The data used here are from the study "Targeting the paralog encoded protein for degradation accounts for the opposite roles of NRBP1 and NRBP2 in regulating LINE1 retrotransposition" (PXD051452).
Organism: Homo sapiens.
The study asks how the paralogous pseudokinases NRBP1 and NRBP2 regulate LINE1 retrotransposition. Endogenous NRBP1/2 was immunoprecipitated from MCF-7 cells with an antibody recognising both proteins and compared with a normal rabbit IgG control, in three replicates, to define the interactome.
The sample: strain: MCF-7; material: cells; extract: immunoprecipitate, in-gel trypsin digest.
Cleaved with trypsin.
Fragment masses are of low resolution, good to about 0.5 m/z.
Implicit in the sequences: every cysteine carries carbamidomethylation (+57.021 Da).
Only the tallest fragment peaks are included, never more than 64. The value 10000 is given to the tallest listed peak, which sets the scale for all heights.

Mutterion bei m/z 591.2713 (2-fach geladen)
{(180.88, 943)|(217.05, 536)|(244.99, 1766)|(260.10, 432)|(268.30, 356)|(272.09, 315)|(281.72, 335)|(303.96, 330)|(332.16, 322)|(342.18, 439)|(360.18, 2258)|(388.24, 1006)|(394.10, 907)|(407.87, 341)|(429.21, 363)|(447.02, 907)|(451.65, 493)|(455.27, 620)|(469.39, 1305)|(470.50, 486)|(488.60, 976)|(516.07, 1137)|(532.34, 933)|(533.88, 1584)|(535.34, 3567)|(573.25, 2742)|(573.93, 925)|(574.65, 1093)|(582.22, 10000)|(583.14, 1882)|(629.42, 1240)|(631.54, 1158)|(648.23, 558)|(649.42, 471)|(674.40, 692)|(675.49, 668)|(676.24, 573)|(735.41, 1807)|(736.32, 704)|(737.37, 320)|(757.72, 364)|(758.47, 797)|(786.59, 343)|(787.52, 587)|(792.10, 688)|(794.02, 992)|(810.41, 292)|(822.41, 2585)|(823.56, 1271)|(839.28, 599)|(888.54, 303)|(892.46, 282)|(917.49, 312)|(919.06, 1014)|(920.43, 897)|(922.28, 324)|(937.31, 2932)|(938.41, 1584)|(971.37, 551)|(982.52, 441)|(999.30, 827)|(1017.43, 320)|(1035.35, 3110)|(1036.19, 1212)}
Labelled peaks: {"a(2)": 217.05, "b(2)": 244.99, "y(2)": 260.10, "a(3)": 332.16, "b(3)-H2O": 342.18, "b(3)": 360.18, "y(3)": 388.24, "b(4)-H2O": 429.21, "b(4)": 447.02, "y(8)^2+": 469.39, "b(5)-H2O": 516.07, "y(9)^2+ or b(5)": 533.88, "y(4)": 535.34, "precursor-H2O^2+": 582.22, "y(5)": 648.23, "y(6)": 735.41, "y(6) 13C": 736.32, "b(7)": 794.02, "y(7)": 822.41, "y(7) 13C": 823.56, "y(8)-NH3": 920.43, "b(8)": 922.28, "y(8)": 937.31, "y(8) 13C": 938.41, "b(9)-H2O": 1017.43, "b(9)": 1035.35, "b(9) 13C": 1036.19}
Likeliest peptide: DEDSSLM(ox)QLK (0.99)
Chemical formula: C47H80N12O21S; Theoretical neutral mass: 1180.5282 Da; Precursor error: -0.1 ppm; Share of listed intensity explained: 63%; Backbone bonds with an ion: 8 of 9; Neutral mass: 1180.528 Da; Stretches of unproven order: D1-E2